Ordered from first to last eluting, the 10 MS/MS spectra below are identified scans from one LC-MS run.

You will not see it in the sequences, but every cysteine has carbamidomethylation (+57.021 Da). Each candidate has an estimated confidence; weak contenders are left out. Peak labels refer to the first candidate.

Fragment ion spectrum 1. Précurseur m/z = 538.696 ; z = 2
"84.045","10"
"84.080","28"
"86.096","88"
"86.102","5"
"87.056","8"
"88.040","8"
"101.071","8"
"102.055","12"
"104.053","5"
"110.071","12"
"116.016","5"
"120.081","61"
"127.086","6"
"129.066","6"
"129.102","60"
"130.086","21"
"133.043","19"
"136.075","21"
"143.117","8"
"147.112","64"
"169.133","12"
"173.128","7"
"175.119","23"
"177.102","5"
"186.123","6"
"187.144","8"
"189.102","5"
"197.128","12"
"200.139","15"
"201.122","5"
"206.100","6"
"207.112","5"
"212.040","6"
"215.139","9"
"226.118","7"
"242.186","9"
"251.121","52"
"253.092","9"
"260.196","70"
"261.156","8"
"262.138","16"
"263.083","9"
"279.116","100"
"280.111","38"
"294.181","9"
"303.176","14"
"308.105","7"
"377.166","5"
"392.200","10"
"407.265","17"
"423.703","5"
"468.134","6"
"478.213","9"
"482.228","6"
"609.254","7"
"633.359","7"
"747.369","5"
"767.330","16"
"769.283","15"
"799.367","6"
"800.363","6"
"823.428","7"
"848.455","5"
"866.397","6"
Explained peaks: y1 at 147.112, y2 at 262.138, y3 at 377.166, y4 at 478.213, y5 at 609.254, y6 at 769.283, b2 at 308.105, b3 at 468.134, y1-H2O at 129.102, y1-NH3 at 130.086, a1 at 133.043, a2 at 280.111, imm K-NH3 at 84.080, imm D at 88.040, imm M at 104.053, imm F at 120.081
Possible peptides:
#1 CFCMTDDK, very strong
PTMs: only the fixed ones; Chemical formula: C42H65N11O16S3; Backbone bonds with an ion: 6 of 7

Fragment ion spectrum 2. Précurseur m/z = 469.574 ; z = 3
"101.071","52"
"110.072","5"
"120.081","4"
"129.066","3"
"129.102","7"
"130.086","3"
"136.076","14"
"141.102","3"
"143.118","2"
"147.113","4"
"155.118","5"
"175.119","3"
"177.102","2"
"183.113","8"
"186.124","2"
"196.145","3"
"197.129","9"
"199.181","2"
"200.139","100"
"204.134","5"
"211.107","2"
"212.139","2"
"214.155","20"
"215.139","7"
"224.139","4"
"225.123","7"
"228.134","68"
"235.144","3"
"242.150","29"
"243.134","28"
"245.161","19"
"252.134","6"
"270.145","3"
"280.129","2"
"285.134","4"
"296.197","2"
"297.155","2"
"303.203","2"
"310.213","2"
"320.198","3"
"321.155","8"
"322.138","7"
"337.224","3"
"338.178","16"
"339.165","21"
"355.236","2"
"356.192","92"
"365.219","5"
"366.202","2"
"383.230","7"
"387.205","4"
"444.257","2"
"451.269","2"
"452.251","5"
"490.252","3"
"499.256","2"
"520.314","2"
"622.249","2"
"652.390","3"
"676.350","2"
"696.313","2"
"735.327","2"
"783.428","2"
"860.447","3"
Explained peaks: y1 at 147.113, y2 at 204.134, y3 at 303.203, y9 at 860.447, y10²⁺ at 499.256, y1-H2O at 129.102, y1-NH3 at 130.086, y2-H2O at 186.124, y10-H2O²⁺ at 490.252, a2 at 235.144, imm Q at 101.071, imm H at 110.072, imm F at 120.081, imm Y at 136.076
Possible peptides:
#1 VYFHTDAAQAVGK, strong
PTMs: none; Chemical formula: C64H95N17O19; Backbone bonds with an ion: 5 of 12

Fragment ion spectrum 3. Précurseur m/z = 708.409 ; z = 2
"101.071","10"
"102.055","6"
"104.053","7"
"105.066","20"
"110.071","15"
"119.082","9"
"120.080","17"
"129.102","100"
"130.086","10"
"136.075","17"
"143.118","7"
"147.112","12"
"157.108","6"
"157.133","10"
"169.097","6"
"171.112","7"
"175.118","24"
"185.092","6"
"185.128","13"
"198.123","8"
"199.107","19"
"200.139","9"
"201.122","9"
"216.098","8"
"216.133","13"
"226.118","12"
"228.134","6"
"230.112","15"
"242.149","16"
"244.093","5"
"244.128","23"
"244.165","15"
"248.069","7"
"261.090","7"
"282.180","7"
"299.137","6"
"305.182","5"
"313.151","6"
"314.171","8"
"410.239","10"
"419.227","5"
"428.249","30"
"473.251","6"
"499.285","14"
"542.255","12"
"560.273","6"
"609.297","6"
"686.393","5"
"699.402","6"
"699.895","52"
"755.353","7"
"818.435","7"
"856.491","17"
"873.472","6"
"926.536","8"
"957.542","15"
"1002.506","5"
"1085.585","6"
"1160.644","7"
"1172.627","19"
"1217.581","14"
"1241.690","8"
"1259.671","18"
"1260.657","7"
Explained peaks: y1 at 175.118, y10 at 1160.644, b8 at 926.536, b11 at 1241.690, y1-H2O at 157.108, y4-NH3 at 473.251, y5-NH3 at 560.273, parent-H2O²⁺ at 699.402, parent-NH3²⁺ at 699.895, imm Q at 101.071, imm F at 120.080
Possible peptides:
#1 RVTQILQSPAFR, strong
PTMs: none; Chemical formula: C63H106N20O17; Backbone bonds with an ion: 3 of 11

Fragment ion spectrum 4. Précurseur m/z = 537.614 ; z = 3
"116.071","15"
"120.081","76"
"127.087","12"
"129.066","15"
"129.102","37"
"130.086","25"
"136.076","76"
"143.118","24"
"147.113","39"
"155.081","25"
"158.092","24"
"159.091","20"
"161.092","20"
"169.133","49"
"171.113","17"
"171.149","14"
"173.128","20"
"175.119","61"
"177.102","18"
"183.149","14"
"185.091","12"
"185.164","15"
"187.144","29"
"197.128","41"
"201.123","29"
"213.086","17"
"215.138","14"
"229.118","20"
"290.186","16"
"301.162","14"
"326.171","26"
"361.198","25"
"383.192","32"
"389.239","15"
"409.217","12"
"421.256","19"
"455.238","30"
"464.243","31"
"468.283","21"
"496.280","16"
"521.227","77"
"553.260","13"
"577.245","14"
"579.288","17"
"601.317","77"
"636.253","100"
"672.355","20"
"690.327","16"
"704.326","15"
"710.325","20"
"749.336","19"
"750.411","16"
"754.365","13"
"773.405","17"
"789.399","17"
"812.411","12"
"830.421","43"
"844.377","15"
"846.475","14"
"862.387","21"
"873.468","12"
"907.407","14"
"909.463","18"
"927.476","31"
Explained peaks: y1 at 147.113, y3 at 389.239, y5 at 601.317, y5²⁺ at 301.162, y6 at 672.355, y7 at 773.405, y8 at 830.421, y9 at 927.476, y9²⁺ at 464.243, y1-H2O at 129.102, y1-NH3 at 130.086, y8-H2O at 812.411, y9-H2O at 909.463, y9-H2O²⁺ at 455.238, b6-H2O at 553.260, a2 at 161.092, internal-PVE at 326.171, internal-PVEG at 383.192
Possible peptides:
#1 TSPVEGLPGTAPDLEK, strong
PTMs: none; Chemical formula: C70H115N17O26; Backbone bonds with an ion: 7 of 15

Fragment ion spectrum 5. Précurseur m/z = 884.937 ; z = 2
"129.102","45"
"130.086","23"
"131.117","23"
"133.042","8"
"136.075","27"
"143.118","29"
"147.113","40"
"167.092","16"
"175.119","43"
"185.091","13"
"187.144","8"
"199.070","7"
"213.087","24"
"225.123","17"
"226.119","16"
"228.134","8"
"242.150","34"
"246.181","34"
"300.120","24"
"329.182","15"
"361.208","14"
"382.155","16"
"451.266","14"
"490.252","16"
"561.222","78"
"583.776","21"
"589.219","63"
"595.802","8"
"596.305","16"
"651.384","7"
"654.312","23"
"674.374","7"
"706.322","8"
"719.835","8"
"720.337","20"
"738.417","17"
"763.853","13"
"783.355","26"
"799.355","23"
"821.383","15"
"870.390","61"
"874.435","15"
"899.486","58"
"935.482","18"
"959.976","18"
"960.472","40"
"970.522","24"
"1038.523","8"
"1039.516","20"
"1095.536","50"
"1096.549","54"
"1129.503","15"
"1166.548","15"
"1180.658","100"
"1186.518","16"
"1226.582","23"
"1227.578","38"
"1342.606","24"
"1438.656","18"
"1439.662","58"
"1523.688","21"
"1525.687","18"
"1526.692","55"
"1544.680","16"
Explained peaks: y1 at 147.113, y2 at 246.181, y3 at 361.208, y4 at 490.252, y6 at 674.374, y8 at 899.486, y9 at 970.522, y11 at 1180.658, b5 at 589.219, b7 at 799.355, b8 at 870.390, b11 at 1166.548, b11²⁺ at 583.776, b14 at 1523.688, y1-H2O at 129.102, y1-NH3 at 130.086, a5 at 561.222, internal-PQALED at 654.312, imm C(cam) at 133.042
Possible peptides:
#1 SCFGHPLAPQALEDVK, very strong
PTMs: only the fixed ones; Chemical formula: C78H121N21O24S; Backbone bonds with an ion: 9 of 15

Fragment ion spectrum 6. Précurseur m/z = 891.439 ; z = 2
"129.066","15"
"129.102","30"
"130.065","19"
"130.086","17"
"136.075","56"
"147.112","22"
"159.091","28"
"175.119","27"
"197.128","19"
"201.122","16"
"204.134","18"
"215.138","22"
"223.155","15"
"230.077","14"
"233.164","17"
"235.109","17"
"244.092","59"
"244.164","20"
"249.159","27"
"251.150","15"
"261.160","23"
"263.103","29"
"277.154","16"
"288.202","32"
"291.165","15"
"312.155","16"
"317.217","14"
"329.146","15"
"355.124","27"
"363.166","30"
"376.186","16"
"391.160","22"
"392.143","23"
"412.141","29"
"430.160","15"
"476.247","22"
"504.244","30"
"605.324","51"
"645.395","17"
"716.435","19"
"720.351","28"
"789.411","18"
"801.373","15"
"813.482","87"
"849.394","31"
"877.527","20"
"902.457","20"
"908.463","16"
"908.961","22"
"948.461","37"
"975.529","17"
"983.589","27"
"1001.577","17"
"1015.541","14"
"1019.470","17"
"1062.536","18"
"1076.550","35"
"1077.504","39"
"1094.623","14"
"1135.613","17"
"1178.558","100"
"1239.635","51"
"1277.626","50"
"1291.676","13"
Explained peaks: y1 at 147.112, y2 at 204.134, y3 at 317.217, y6 at 645.395, y7 at 716.435, y9 at 975.529, y11 at 1239.635, b4 at 430.160, y1-H2O at 129.102, y1-NH3 at 130.086, b3-H2O at 355.124, b4-H2O at 412.141, imm Y at 136.075
Possible peptides:
#1 EDQGIYTCVATNILGK, very strong
PTMs: only the fixed ones; Chemical formula: C76H124N20O27S; Backbone bonds with an ion: 8 of 15

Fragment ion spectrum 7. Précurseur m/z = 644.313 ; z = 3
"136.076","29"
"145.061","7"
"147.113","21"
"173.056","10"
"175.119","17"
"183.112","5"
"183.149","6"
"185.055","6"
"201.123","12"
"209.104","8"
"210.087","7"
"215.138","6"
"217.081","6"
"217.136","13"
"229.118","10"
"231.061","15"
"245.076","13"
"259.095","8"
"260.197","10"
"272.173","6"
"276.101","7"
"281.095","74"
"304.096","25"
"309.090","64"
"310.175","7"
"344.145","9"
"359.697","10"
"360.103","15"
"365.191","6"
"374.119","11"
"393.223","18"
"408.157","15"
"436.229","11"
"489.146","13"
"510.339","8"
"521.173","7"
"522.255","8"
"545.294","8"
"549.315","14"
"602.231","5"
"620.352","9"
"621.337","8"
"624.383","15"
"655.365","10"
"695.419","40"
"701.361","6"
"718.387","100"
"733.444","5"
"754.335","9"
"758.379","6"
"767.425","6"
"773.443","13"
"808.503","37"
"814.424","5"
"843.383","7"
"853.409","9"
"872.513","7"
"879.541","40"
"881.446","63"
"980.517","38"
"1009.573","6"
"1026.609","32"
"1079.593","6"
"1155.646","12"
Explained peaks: y1 at 147.113, y2 at 260.197, y4 at 510.339, y5 at 624.383, y6 at 695.419, y7 at 808.503, y8 at 879.541, y9 at 1026.609, y10 at 1155.646, y14²⁺ at 814.424, b2 at 173.056, b3 at 304.096, y9-NH3 at 1009.573, a2 at 145.061, a3 at 276.101, internal-LDD at 344.145, internal-DDE at 360.103, internal-NHL at 365.191, internal-DEE at 374.119, internal-LANH at 436.229, internal-DDEE at 489.146
Possible peptides:
#1 DGMLDDEEFALANHLIK, very strong
PTMs: none; Chemical formula: C84H131N21O29S; Backbone bonds with an ion: 11 of 16

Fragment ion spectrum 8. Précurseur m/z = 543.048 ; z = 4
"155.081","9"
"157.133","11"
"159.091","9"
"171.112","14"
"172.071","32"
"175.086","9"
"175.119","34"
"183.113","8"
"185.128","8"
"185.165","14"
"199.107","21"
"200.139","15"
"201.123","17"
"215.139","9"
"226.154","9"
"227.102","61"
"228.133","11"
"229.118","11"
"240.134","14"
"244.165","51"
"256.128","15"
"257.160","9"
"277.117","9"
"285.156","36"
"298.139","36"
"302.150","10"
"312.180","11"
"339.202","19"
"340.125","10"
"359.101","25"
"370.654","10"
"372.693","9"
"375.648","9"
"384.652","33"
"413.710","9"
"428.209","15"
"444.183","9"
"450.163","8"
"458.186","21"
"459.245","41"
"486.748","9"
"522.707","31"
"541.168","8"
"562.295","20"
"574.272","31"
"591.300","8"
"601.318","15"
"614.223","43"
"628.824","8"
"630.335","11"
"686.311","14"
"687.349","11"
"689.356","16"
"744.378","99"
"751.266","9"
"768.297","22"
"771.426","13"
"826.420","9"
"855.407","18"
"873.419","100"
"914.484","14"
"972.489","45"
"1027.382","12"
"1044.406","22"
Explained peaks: y2 at 244.165, y5 at 601.318, y7 at 771.426, b5 at 630.335, b6 at 744.378, b6²⁺ at 372.693, b8 at 914.484, y2-H2O at 226.154
Possible peptides:
#1 RPFTQNLGLEELGIELDPK, strong
PTMs: none; Chemical formula: C97H157N25O31; Backbone bonds with an ion: 6 of 18

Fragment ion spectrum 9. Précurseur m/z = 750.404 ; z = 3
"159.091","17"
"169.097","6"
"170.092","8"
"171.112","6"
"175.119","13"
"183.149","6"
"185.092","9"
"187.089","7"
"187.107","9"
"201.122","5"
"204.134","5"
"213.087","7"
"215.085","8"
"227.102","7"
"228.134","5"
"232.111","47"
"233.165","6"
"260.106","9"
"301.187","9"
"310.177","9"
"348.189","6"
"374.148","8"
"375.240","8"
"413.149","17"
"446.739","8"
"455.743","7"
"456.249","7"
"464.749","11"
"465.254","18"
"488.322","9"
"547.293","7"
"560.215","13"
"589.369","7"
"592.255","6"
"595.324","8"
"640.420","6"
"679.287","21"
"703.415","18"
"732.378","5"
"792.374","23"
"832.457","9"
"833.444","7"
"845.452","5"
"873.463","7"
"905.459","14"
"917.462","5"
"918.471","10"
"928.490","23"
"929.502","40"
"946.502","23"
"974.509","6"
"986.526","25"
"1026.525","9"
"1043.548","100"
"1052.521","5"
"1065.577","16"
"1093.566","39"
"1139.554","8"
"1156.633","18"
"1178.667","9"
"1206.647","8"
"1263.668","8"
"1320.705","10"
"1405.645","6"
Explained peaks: y1 at 175.119, y3 at 375.240, y4 at 488.322, y5 at 589.369, y6 at 703.415, y7 at 832.457, y8 at 929.502, y8²⁺ at 465.254, y9 at 986.526, y10 at 1043.548, y11 at 1156.633, b7 at 845.452, b8 at 946.502, b9 at 1093.566, b9²⁺ at 547.293, b10 at 1206.647, b11 at 1263.668, b12 at 1320.705, y8-H2O²⁺ at 456.249, y10-NH3 at 1026.525, b8-H2O at 928.490, b8-H2O²⁺ at 464.749, b10-NH3²⁺ at 595.324, a9 at 1065.577, internal-IG at 171.112, internal-LS at 201.122, internal-PE at 227.102, internal-IGG at 228.134
Possible peptides:
#1 EFRLPTTTFIGGPENTLSLR, very strong
PTMs: none; Chemical formula: C101H161N27O31; Backbone bonds with an ion: 12 of 19

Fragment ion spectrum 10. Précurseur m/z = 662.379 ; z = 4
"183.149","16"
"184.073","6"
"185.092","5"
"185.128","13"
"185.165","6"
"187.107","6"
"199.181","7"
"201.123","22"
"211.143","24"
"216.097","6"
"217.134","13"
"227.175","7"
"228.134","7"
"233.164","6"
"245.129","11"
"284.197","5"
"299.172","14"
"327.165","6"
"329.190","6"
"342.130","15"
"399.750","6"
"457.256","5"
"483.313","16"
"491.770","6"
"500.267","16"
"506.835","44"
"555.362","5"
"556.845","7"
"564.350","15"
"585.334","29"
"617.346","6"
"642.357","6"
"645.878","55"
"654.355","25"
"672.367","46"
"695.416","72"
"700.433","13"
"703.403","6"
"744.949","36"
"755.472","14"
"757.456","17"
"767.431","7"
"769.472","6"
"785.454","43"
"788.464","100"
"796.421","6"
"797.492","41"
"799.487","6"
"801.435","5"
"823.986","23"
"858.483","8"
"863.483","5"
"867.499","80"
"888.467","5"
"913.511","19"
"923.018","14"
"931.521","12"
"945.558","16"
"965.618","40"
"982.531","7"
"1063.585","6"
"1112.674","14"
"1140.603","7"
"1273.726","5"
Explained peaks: y9²⁺ at 506.835, y10²⁺ at 564.350, y11²⁺ at 645.878, y12²⁺ at 695.416, y13²⁺ at 744.949, y14²⁺ at 788.464, y15²⁺ at 823.986, y16²⁺ at 867.499, y17²⁺ at 931.521, b5 at 585.334, b6 at 672.367, b7 at 785.454, b8 at 913.511, b8²⁺ at 457.256, y4-H2O at 483.313, y7-NH3 at 769.472, y11-NH3 at 1273.726, y16-H2O²⁺ at 858.483, y17-NH3²⁺ at 923.018, b6-H2O at 654.355, b7-H2O at 767.431, b9-H2O at 982.531, b9-H2O²⁺ at 491.770, b11-H2O at 1140.603, a7 at 757.456, internal-IA at 185.128, internal-SV at 187.107, internal-LI-CO at 199.181, internal-IS at 201.123, internal-QS at 216.097, internal-LI at 227.175
Possible peptides:
#1 SDRLISLQSASVVYDLLTIALGRR, strong
PTMs: none; Chemical formula: C116H200N34O36; Backbone bonds with an ion: 11 of 23

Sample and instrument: Species: Mus musculus. Sample details: genotype: wild type. The protease here was trypsin. Spectra from Q Exactive Plus, fragmentation method HCD.